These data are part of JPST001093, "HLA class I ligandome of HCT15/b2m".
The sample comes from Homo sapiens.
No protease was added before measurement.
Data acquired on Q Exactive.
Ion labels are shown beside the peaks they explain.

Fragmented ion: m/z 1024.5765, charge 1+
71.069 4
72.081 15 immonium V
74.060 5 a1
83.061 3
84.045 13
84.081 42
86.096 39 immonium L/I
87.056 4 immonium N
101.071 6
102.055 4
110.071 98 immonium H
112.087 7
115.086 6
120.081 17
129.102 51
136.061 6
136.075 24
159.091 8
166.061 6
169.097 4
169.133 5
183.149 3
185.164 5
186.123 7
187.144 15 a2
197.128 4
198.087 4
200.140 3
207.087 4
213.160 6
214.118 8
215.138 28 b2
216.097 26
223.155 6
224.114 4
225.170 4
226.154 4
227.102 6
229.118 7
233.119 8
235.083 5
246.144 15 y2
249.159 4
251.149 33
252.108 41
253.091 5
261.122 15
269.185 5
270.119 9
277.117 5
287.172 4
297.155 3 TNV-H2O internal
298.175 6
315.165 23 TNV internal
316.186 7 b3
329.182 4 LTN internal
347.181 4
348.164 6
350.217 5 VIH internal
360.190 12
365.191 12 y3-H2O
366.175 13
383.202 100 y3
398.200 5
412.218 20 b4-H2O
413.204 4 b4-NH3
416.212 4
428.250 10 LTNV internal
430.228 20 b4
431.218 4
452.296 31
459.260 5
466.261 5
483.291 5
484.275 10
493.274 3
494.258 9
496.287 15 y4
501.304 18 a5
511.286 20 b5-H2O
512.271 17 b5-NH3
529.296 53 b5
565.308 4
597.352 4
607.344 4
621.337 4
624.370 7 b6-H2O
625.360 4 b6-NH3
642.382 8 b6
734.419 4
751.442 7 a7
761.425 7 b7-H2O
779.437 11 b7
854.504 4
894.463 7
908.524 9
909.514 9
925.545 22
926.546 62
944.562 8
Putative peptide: TLTNVIHNL (prob. 99%)
PTMs: none | Molecular formula: C45H77N13O14 | Calculated monoisotopic mass: 1023.5713 Da | Intensity explained: 46% | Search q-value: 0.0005 | Organism: Homo sapiens | Precursor neutral mass: 1023.569 Da